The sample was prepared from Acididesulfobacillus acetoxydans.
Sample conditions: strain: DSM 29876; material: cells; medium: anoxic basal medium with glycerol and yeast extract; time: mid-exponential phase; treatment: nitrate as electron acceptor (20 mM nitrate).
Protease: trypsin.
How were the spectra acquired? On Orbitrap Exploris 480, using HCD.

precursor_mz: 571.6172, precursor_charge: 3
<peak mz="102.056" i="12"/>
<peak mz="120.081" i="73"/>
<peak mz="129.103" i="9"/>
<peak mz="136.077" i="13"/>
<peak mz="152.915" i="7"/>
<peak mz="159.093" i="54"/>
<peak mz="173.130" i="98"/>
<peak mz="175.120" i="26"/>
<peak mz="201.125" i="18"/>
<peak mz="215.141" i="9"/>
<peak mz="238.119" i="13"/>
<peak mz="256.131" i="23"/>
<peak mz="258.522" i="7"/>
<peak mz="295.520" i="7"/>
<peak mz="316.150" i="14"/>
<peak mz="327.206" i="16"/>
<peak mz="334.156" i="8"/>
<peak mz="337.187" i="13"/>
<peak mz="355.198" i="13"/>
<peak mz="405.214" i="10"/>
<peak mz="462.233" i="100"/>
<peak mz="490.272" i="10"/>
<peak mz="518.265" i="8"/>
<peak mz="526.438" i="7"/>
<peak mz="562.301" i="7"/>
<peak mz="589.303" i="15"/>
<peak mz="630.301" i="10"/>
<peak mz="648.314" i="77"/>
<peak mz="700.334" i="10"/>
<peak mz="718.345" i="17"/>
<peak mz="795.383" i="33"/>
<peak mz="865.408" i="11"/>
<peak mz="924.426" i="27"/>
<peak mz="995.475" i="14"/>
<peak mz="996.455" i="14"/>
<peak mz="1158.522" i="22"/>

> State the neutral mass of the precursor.
Using (m/z − 1.00728) × 3, the mass is 1711.830 Da.

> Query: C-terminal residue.
R = arginine.

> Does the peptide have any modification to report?
No, there is none to report.

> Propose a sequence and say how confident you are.
SIPGTVYAEFWGTER
Chance of being right: 0.99
Lower-ranked matches: none

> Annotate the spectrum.
102.056 [imm(E)], 120.081 [imm(F)], 136.077 [imm(Y)], 159.093 [imm(W)], 173.130 [a2], 175.120 [y1], 201.125 [b2], 238.119 [PGT-H2O internal], 256.131 [PGT internal], 316.150 [y5-NH3^2], 327.206 [a4], 334.156 [FW internal], 337.187 [b4-H2O], 355.198 [b4], 405.214 [y3], 462.233 [y4], 518.265 [PGTVY internal], 589.303 [PGTVYA internal], 630.301 [y5-H2O], 648.314 [y5], 795.383 [y6], 924.426 [y7], 995.475 [y8], 1158.522 [y9]